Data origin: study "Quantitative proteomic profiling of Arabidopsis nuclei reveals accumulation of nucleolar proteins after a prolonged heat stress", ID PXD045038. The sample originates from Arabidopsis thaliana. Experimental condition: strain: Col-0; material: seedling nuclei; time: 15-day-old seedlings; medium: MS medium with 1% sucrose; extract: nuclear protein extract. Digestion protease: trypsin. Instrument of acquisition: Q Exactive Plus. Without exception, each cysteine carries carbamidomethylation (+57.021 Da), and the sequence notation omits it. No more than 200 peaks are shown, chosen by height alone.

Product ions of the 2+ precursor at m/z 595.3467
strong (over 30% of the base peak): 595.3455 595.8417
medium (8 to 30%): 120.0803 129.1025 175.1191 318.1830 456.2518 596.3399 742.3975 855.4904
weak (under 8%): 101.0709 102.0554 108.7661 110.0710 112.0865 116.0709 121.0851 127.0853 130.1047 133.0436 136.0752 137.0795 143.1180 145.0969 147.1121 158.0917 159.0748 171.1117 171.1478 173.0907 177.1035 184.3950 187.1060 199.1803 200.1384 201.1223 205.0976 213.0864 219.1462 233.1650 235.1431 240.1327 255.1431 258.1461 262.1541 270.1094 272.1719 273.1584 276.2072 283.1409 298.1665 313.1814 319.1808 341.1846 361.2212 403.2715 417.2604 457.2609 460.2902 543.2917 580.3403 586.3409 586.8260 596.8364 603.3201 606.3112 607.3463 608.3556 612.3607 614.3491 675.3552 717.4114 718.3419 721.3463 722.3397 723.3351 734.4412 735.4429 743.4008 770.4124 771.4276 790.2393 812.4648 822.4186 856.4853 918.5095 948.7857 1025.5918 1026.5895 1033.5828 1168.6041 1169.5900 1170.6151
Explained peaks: parent++ (595.3455) | parent++ iso1 (595.8417) | F immonium (120.0803) | y6-NH3 (742.3975) | parent++ iso2 (596.3399) | y4 (456.2518) | b3 (318.1830) | y7-NH3 (855.4904) | y1 (175.1191) | b2 (205.0976) | y6-NH3 iso1 (743.4008) | b6 (734.4412) | y2-NH3 (255.1431) | y9-NH3 (1025.5918) | R-NH3 immonium (112.0865) | b8 (918.5095) | b6-NH3 (717.4114) | y2 (272.1719) | parent-NH3++ (586.8260) | y1-NH3 (158.0917) | internal GI (171.1117) | y9-NH3 iso1 (1026.5895) | parent-H2O++ (586.3409) | b6 iso1 (735.4429) | parent++ iso3 (596.8364) | F immonium iso1 (121.0851) | internal IFR (417.2604) | y5 (612.3607) | y5-NH3++ (298.1665) | a2 (177.1035) | internal GI-CO (143.1180)
Proposed sequence: FGIIFRPSPR (prob. 0.99)
Formula: C57H88N16O12
Monoisotopic mass: 1188.6768 Da
Explained intensity: 76%
Cleavages seen: 6 of 9
Organism: Arabidopsis thaliana